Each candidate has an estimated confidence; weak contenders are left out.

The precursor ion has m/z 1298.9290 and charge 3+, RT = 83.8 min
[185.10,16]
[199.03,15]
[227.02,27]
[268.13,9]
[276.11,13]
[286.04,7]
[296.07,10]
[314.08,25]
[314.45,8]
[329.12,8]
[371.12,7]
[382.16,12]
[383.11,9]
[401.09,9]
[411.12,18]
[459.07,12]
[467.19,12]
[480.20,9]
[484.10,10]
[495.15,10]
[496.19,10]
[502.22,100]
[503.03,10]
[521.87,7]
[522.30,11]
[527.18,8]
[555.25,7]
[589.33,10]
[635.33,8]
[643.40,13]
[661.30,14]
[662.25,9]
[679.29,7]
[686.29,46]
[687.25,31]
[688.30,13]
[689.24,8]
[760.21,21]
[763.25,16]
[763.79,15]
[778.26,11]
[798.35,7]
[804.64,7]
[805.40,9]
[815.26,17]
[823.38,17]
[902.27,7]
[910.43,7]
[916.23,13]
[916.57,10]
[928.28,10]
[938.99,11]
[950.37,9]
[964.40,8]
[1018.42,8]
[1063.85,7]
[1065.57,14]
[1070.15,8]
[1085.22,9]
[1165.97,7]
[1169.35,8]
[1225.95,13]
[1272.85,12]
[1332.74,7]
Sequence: ALTYTEVEEC(+57.02)GC(+57.02)AGLQC(+57.02)DSPGGLGLSAVALEPSPESGL
Probability correct: 90%
Mods: carbamidomethylation on C10, carbamidomethylation on C12 and carbamidomethylation on C17; Chemical formula: C163H260N42O62S3; Calculated mass: 3893.7645 Da; Cleavages seen: 10 of 37; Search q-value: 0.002; Peptide ends: one end was not made by the enzyme; Stretches of unproven order: A1-L2, Y4-E6, E8-A29, P34-E35, S36-L38
Annotation: 502.22 [y5], 686.29 [y7], 815.26 [y8], 185.10 [b2], 661.30 [b6-H2O], 276.11 [y3], 1225.95 [b23-H2O 2+], 522.30 [a5], 778.26 [b7], 484.10 [y5-H2O], 928.28 [y9], 503.03 [y5 iso1], 589.33 [y6], 268.13 [b3-H2O], 1018.42 [b9-H2O], 679.29 [b6], 286.04 [b3], 1063.85 [b19-H2O 2+]

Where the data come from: Proteins were digested with trypsin. The peptide ions were fragmented by HCD. MS2 resolution: low (0.5 m/z tolerance).